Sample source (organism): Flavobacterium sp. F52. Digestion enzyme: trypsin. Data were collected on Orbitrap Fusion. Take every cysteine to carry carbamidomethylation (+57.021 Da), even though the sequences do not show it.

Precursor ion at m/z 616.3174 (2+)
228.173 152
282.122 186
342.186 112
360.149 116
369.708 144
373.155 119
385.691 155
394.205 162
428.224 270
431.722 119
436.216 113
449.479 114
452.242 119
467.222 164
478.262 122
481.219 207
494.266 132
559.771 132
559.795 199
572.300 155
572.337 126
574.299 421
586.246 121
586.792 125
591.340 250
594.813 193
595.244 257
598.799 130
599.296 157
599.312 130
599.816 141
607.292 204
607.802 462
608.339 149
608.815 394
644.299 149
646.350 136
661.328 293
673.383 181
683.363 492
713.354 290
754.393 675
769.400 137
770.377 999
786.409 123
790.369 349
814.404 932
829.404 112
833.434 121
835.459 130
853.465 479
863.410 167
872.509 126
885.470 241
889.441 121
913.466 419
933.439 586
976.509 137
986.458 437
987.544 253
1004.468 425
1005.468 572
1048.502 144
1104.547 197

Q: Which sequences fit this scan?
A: KVDVEGWGDVK, probability 99%

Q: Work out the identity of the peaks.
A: 814.404 b7; 607.802 prec-NH3++; 986.458 b9; 1004.468 y9; 790.369 y7; 661.328 y6; 228.173 b2; 644.299 y6-NH3; 786.409 a7; 889.441 y8; 436.216 b8++

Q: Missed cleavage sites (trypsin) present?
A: 1 missed, following K1.

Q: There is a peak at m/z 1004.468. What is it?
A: Ion: y9. m/z: 1004.468. Corresponds to the last 9 residues (DVEGWGDVK), charge 1+.

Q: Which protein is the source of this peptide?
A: Inorganic pyrophosphatase (ppa, A0A444W3E8, Flavobacterium anhuiense), residues 139 to 149.

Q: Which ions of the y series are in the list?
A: y6, y7, y8 and y9.